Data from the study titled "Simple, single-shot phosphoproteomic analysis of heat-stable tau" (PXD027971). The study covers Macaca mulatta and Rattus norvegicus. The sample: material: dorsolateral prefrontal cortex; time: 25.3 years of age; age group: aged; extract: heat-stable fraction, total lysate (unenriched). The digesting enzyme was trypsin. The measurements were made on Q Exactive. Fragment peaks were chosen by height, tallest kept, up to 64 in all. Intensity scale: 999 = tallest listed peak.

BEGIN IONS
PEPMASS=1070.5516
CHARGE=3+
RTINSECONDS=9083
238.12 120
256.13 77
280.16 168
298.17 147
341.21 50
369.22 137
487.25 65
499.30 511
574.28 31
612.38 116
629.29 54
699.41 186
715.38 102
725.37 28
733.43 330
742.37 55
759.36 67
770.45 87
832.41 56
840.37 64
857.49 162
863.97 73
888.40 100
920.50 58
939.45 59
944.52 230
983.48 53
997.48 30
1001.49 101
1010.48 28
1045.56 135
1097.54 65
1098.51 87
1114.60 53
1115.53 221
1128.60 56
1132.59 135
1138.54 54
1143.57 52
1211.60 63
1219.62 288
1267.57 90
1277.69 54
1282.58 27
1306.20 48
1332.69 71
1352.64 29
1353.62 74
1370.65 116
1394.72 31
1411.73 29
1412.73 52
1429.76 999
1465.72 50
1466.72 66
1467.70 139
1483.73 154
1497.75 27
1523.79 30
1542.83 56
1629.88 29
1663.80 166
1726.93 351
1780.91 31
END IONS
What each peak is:
y4+	499.30
y5+	612.38
y6+	699.41
y7+	770.45
y8+	857.49
y9+	944.52
y10+	1045.56
y11+	1132.59
y12+	1219.62
y13+	1332.69
y14+	1429.76
y14++	715.38
y15+	1542.83
y16+	1629.88
y17+	1726.93
y17++	863.97
y18++	920.50
b5+	487.25
b6+	574.28
b8+	759.36
b9+	888.40
b10+	1001.49
b11+	1115.53
b14+	1370.65
b15+	1483.73
b18+	1780.91
y11-H2O+	1114.60
y14-H2O+	1411.73
y14-NH3+	1412.73
b10-H2O+	983.48
b11-H2O+	1097.54
b11-NH3+	1098.51
b13-NH3+	1282.58
b14-H2O+	1352.64
b14-NH3+	1353.62
b15-H2O+	1465.72
b15-NH3+	1466.72
internal-PSA-H2O	238.12
internal-PSA	256.13
internal-LPS-H2O	280.16
internal-LPS	298.17
Proposed sequence: ASSQLSGQELNPSALPSLPISSTSSASLPNLR
Probability: 0.90
Chemical formula: C136H229N39O50; Precursor error: -7.7 ppm; Explained intensity: 77%; Bond coverage: 21 of 31; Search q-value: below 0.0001; Protein: Muscular LMNA interacting protein (MLIP, F7EI76); Residues: 627-658; Precursor neutral mass: 3208.633 Da; Residues the ladder does not order: A1-L5, G7-Q8, P12-A14, P29-R32